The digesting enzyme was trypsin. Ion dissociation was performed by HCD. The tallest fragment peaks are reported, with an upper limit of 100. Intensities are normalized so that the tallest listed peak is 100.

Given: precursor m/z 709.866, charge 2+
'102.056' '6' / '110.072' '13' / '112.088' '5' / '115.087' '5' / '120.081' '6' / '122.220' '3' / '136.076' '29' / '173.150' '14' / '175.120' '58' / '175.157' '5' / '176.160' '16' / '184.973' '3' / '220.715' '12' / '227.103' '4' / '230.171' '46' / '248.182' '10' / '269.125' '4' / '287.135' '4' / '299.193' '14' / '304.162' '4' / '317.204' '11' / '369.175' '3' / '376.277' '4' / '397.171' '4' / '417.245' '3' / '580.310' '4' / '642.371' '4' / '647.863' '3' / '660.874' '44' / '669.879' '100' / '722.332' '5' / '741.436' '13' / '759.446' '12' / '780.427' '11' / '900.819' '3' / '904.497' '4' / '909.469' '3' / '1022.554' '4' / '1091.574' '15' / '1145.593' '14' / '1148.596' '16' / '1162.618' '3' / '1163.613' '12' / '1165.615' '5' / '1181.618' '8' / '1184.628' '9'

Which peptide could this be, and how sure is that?
[TMT6plex]-S[Phospho]LETVYLER (prob. 99%)

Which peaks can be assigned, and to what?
{"175.120": "y1", "304.162": "y2", "417.245": "y3", "580.310": "y4", "780.427": "y6", "909.469": "y7", "1022.554": "y8", "397.171": "b1", "287.135": "y2-NH3", "642.371": "b4-H3PO4", "722.332": "b4-H2O", "741.436": "b5-H3PO4", "904.497": "b6-H3PO4", "369.175": "a1", "660.874": "parent-H3PO4²⁺", "102.056": "Imm-E", "112.088": "Imm-R-NH3", "136.076": "Imm-Y", "230.171": "tag ion"}